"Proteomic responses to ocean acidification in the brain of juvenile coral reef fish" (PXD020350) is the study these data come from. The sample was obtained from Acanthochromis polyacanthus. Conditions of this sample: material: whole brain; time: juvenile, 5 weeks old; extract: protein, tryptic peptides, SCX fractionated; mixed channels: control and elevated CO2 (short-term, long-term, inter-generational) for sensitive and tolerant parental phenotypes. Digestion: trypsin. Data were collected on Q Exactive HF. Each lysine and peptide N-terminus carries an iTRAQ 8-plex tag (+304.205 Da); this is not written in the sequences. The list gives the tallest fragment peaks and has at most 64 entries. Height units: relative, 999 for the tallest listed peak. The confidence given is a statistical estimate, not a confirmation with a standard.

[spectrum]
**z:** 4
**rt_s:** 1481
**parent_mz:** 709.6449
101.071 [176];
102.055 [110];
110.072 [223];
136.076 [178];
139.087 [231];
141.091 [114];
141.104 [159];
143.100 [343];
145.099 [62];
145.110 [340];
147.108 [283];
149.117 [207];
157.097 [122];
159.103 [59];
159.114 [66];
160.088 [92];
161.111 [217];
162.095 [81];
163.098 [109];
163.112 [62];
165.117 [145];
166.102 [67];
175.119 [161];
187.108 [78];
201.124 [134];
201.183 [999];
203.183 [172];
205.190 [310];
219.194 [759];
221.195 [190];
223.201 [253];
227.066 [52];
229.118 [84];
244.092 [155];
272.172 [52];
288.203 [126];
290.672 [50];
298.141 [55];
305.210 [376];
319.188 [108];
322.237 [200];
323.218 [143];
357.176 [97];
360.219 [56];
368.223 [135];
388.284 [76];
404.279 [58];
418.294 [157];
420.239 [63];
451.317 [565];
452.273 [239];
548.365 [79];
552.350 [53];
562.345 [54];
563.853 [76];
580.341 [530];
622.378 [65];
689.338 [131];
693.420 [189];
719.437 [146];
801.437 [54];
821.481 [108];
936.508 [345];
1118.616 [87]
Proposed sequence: FQIQDISVETEDNKEK, 0.90
PTMs: only the fixed ones; Chemical formula: C103[13C]21H203N30[15N]3O41; Intensity explained: 24%; Bond coverage: 6 of 15; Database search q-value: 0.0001; Stretches of unproven order: F1-Q2, I6-D12, N13-E15
Assignments:
immonium Q: 101.071
immonium E: 102.055
cleaved tag: 305.210
y_1: 451.317
a_2: 552.350
y_2-H2O: 562.345
y_4(2+): 563.853
b_2: 580.341
b_3: 693.420
b_4: 821.481
b_5: 936.508
b_7-H2O: 1118.616